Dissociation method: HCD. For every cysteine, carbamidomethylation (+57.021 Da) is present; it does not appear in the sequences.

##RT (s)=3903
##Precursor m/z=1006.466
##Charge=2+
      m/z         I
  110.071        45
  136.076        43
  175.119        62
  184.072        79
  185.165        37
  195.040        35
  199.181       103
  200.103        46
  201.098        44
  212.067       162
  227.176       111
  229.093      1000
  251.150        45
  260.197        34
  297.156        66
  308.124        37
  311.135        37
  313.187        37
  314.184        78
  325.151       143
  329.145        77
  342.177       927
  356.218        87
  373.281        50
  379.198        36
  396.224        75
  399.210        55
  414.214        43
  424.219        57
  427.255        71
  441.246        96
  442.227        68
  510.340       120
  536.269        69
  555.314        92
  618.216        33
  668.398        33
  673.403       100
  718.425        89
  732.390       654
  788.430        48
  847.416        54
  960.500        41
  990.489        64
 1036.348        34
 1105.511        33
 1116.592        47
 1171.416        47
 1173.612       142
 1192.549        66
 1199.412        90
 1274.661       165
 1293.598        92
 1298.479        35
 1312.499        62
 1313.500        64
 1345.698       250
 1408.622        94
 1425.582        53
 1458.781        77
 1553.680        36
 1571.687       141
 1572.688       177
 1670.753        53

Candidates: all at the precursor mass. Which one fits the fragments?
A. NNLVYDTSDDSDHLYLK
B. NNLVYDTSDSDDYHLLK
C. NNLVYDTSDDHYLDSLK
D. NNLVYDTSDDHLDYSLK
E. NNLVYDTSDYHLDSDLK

Choice B (NNLVYDTSDSDDYHLLK).

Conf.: secure
What each peak is: imm. H (110.071), imm. Y (136.076), a2 (201.098), b2-NH3 (212.067), b2 (229.093), int(HL) (251.150), y2 (260.197), a3 (314.184), b3-NH3 (325.151), b3 (342.177), y3 (373.281), int(YHL) (414.214), b4-NH3 (424.219), b4 (441.246), y4 (510.340), y5 (673.403), y6 (788.430), y8 (990.489), y9 (1105.511), y10 (1192.549), y11 (1293.598), y12 (1408.622), y13-H2O (1553.680), y13 (1571.687), y13 13C (1572.688), y14 (1670.753)
Further peaks fit a co-eluting peptide: LLEAQIATGGVIDPVHSHR (2+), giving y1 (175.119), b2 (227.176), b3 (356.218), y3 (399.210), b4 (427.255), y4 (536.269), b5 (555.314), b6 (668.398), y6 (732.390), y7 (847.416), y8 (960.500), y10 (1116.592), y11 (1173.612), y12 (1274.661), y13 (1345.698), y14 (1458.781)